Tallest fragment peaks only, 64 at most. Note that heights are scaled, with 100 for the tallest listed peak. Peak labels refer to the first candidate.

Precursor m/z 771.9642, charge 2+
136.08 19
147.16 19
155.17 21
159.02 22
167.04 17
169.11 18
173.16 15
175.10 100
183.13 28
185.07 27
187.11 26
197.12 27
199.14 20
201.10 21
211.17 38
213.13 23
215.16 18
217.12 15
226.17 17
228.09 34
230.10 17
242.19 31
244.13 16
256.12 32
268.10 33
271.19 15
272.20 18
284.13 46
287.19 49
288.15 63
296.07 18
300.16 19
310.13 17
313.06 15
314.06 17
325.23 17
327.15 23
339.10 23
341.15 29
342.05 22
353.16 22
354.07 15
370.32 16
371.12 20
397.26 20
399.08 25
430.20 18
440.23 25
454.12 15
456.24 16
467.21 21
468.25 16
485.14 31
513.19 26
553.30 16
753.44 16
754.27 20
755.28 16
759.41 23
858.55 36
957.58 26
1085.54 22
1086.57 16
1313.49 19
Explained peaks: 175.10 [y1 +R], 288.15 [y2 +L], 759.41 [y7], 858.55 [y8 +V], 957.58 [y9 +V], 1085.54 [y10 +Q], 217.12 [b2 +SE], 327.15 [b3-H2O], 440.23 [b4-H2O], 430.20 [a4], 1086.57 [y10 M+1]
Candidates, best first: {"SEKLQVVTLLGSLR": "confident"}
Mass error: -0.2 ppm | Backbone bonds with an ion: 7 of 13 | From protein: Quinone reductase (chrR, P0AGE7) | Position in protein: 2-15 | Precursor neutral mass: 1541.914 Da

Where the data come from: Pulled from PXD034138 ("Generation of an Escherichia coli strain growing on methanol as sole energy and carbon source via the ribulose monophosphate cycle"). The sample under study is from Escherichia coli. Sample conditions: material: cells. Enzymatic digestion was performed using trypsin. Instrument for these spectra: Orbitrap Fusion Lumos. MS2 resolution: low (0.5 m/z tolerance).